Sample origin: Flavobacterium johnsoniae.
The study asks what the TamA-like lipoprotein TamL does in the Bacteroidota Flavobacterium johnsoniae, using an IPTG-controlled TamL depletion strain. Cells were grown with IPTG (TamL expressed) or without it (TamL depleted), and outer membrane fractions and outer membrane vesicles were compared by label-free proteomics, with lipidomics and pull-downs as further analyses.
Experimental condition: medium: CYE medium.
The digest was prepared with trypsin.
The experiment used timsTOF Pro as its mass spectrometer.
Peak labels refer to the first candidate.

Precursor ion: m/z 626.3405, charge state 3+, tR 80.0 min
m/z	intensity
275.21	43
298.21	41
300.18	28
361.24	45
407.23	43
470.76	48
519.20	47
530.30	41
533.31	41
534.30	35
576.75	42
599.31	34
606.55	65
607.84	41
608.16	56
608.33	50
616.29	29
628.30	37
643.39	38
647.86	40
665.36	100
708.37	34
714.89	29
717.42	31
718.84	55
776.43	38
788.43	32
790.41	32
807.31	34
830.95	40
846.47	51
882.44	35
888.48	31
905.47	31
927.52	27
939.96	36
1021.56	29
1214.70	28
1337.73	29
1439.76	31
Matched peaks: y2 +KK at 275.21, y7 at 776.43, y8 +E at 905.47, y11(2+) +PVL at 607.84, y12(2+) +D at 665.36, y13(2+) +V at 714.89, y14(2+) +F at 788.43, y16(2+) +SI at 888.48, b5-H2O at 530.30
Best hit: TSIFVDPVLEMIEGAKK - confident
Calculated monoisotopic mass: 1876.0016 Da
Error: -1.0 ppm
Cleavages seen: 8 of 16
Taxon: Flavobacterium johnsoniae
Measured neutral mass: 1876.000 Da
Stretches of unproven order: S2-I3, P7-L9, M11-A15